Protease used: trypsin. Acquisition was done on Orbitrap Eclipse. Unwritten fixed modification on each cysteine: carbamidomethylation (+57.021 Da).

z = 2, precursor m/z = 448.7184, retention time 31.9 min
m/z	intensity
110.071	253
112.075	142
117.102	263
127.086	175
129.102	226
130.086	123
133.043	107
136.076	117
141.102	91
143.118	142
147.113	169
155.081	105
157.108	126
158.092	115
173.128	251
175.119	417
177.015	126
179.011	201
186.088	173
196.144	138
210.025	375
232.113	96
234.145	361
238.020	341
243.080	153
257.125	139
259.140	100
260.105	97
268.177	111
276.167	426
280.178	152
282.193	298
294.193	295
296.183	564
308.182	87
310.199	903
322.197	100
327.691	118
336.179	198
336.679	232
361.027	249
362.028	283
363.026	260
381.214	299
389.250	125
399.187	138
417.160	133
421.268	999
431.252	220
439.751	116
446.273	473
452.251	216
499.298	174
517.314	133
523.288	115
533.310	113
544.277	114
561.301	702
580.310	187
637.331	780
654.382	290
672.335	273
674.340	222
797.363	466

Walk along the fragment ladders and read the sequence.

The 2+ precursor at m/z 448.7184 corresponds to a neutral mass of 895.422 Da.

The y series goes from the C-terminus, and its starting value is water plus a proton (19.018):
y1 147.113: +128.095 = K
y2 234.145: +87.032 = S
y3 381.214: +147.069 = F
y4 452.251: +71.037 = A
y5 523.288: +71.037 = A
y6 580.310: +57.022 = G
y7 637.331: +57.021 = G
y8 797.363: +160.032 = C(+57.02)
From the last y ion to the whole peptide (MH+): 99.07 = V

VCGGAAFSK is the matched peptide, and its calculated mass is 895.422 Da.

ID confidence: confident
What each peak is: 147.113 is y(1), 234.145 is y(2), 381.214 is y(3), 452.251 is y(4), 523.288 is y(5), 580.310 is y(6), 637.331 is y(7), 797.363 is y(8), 399.187 is y(8)^2, 260.105 is b(2), 129.102 is y(1)-18, 130.086 is y(1)-17, 232.113 is a(2), 133.043 is imm C(cam)